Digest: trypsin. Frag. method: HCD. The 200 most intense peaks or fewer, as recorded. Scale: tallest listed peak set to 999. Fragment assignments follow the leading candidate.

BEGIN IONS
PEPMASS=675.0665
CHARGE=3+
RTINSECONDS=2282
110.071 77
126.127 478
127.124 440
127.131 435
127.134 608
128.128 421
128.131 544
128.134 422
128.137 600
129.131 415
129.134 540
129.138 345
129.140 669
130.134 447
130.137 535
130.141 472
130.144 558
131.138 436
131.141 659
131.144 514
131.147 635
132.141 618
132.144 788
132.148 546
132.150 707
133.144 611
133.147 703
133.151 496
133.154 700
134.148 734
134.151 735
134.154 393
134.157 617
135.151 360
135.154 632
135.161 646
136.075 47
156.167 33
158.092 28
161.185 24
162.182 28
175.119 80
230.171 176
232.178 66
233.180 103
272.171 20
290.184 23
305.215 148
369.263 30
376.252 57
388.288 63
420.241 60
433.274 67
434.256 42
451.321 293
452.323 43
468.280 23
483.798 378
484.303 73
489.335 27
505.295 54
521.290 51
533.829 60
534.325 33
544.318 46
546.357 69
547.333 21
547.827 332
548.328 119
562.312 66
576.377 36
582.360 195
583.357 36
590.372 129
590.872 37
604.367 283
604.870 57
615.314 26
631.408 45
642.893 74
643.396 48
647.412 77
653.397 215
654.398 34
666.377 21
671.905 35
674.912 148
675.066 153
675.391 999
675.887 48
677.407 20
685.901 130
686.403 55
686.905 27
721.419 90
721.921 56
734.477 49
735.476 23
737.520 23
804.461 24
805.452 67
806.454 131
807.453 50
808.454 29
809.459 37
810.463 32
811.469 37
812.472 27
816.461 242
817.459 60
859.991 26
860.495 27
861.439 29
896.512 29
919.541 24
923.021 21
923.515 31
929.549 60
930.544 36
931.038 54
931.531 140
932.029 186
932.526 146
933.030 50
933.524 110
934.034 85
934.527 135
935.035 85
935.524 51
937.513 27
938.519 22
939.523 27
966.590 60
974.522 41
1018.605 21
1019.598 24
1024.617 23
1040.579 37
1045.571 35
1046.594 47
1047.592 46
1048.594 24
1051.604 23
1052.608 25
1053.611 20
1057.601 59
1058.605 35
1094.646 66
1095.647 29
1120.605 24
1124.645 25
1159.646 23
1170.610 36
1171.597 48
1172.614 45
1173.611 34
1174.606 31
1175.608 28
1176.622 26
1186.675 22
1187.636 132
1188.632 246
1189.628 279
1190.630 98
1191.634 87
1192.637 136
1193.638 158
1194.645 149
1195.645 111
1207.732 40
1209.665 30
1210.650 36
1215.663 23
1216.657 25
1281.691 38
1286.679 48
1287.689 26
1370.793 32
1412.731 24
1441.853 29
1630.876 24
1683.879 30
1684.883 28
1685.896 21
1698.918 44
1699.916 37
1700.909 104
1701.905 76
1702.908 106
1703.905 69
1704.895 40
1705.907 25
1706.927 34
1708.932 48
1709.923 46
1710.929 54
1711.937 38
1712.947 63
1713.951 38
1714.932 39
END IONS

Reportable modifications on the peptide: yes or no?
Yes, the following: a TMTpro tag on the N-terminus, a TMTpro tag on K1 and a TMTpro tag on K9.

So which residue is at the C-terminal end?
K (lysine).

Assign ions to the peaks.
126.13 reporter ion, 127.12 reporter ion, 127.13 reporter ion, 127.13 reporter ion, 128.13 reporter ion, 128.13 reporter ion, 128.13 reporter ion, 128.14 reporter ion, 129.13 reporter ion, 129.13 reporter ion, 129.14 reporter ion, 129.14 reporter ion, 130.13 reporter ion, 130.14 reporter ion, 130.14 reporter ion, 130.14 reporter ion, 131.14 reporter ion, 131.14 reporter ion, 131.14 reporter ion, 131.15 reporter ion, 132.14 reporter ion, 132.14 reporter ion, 132.15 reporter ion, 132.15 reporter ion, 133.14 reporter ion, 133.15 reporter ion, 133.15 reporter ion, 133.15 reporter ion, 134.15 reporter ion, 134.15 reporter ion, 134.15 reporter ion, 134.16 reporter ion, 135.15 reporter ion, 135.15 reporter ion, 135.16 reporter ion, 136.08 imm Y, 305.22 tag ion, 369.26 b1²⁺, 451.32 y1, 452.32 y1 isotope, 483.80 b3²⁺, 484.30 b3²⁺ isotope, 547.83 b4²⁺, 548.33 b4²⁺ isotope, 582.36 y2, 604.37 b5²⁺, 604.87 b5²⁺ isotope, 653.40 y3, 654.40 y3 isotope, 675.07 precursor³⁺, 685.90 b6²⁺, 686.40 b6²⁺ isotope, 686.91 b6²⁺ 2nd isotope, 721.42 b7²⁺, 721.92 b7²⁺ isotope, 737.52 b1, 816.46 y4, 817.46 y4 isotope, 929.55 y5, 930.54 y5 isotope, 966.59 b3, 1040.58 y6-NH3, 1057.60 y6, 1058.61 y6 isotope, 1094.65 b4, 1095.65 b4 isotope, 1207.73 b5, 1286.68 y8, 1287.69 y8 isotope, 1370.79 b6

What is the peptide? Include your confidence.
1. (+304.21)-K(+304.21)NDQIYAMK(+304.21)	0.99